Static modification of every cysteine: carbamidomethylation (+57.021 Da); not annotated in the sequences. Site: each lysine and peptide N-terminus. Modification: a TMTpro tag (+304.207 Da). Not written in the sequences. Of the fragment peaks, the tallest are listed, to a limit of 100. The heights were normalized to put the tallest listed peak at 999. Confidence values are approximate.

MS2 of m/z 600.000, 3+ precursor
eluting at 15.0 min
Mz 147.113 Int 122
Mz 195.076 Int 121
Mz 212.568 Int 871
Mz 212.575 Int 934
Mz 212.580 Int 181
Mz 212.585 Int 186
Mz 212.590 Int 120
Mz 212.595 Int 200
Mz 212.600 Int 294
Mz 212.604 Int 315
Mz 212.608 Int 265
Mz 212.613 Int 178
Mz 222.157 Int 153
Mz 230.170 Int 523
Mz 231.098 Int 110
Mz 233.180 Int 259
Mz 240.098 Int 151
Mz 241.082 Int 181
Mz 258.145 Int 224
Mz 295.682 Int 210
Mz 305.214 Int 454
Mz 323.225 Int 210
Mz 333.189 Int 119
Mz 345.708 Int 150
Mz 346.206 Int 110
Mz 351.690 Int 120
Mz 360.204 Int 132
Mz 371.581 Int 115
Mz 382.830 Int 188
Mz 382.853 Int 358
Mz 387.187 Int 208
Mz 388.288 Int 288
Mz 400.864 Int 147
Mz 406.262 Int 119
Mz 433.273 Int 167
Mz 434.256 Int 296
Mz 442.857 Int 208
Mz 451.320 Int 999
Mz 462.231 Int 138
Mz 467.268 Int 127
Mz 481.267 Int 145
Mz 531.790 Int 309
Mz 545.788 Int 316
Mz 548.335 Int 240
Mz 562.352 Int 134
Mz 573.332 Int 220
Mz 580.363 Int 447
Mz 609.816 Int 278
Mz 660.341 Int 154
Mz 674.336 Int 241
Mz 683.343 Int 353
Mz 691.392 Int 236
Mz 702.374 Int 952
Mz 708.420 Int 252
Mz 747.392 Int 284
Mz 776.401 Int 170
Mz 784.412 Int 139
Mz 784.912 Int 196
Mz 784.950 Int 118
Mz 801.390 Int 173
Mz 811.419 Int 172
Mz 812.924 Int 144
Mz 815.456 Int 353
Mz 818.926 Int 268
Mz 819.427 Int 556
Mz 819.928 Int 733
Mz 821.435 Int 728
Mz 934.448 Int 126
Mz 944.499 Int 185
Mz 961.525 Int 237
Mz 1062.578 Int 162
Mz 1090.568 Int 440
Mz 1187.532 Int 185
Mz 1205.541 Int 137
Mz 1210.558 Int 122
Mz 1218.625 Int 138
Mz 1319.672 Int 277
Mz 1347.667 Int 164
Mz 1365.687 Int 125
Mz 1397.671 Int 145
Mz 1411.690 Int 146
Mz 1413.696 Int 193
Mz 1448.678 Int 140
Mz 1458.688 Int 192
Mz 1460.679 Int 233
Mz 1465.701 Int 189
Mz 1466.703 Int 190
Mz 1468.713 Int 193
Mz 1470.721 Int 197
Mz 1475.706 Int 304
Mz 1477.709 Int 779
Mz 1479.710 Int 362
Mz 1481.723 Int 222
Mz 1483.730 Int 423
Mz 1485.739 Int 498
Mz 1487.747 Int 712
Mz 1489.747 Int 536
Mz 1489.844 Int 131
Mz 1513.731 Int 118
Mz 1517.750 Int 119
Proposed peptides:
1. ERELEEQEK (prob. 99%)
Formula: C64[13C]14H130N16[15N]4O27 | Explained intensity: 29% | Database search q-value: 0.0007 | Observed mass: 1796.978 Da
Matched peaks:
- b2^2+, 295.682
- intact tag, 305.214
- y3-18^2+, 345.708
- b3-17^2+, 351.690
- b3^2+, 360.204
- a1, 406.262
- b1, 434.256
- y1, 451.320
- b5^2+, 481.267
- y6-17^2+, 531.790
- b6^2+, 545.788
- y2-18, 562.352
- b2-17, 573.332
- y2, 580.363
- b7^2+, 609.816
- b8^2+, 674.336
- b3-17, 702.374
- y3, 708.420
- b4-17, 815.456
- b5-17, 944.499
- b5, 961.525
- a6, 1062.578
- b6, 1090.568
- b7, 1218.625
- a8, 1319.672
- b8, 1347.667

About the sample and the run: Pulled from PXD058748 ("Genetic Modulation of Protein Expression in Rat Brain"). Species sampled: Rattus norvegicus. Recorded for this sample: material: whole brain. Digestion was done with trypsin. Spectra from Orbitrap Fusion, fragmentation method HCD.